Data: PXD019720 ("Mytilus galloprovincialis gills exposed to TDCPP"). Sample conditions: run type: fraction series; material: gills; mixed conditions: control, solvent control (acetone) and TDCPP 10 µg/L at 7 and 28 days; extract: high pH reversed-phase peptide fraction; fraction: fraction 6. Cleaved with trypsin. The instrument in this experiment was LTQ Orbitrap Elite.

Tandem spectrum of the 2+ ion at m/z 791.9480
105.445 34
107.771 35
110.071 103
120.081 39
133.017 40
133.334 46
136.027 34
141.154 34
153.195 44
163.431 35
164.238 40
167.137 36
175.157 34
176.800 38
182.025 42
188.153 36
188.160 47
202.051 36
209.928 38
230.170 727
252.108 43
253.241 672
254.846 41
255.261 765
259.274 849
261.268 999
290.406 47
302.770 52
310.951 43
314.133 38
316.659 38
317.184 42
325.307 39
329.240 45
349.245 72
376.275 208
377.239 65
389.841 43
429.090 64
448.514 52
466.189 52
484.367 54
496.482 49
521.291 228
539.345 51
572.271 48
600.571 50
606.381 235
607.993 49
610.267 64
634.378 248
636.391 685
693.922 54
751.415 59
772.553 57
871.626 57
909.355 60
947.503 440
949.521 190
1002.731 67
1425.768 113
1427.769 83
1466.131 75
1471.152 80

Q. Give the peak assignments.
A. 230.170 -> tag ion, 636.391 -> y3, 947.503 -> b7, 634.378 -> b4, 606.381 -> a4, 521.291 -> b3, 376.275 -> y1, 949.521 -> y6, 349.245 -> a1, 377.239 -> b1, 751.415 -> y4, 539.345 -> y2, 120.081 -> imm(F), 314.133 -> internal PTD

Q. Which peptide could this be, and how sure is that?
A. [TMT6plex]-FSGLPTDPYK[TMT6plex] (99%)

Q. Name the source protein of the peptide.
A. ADP-ribosyl cyclase/cyclic ADP-ribose hydrolase (MGAL_10B056308, A0A8B6FBX6), residues 19 to 28.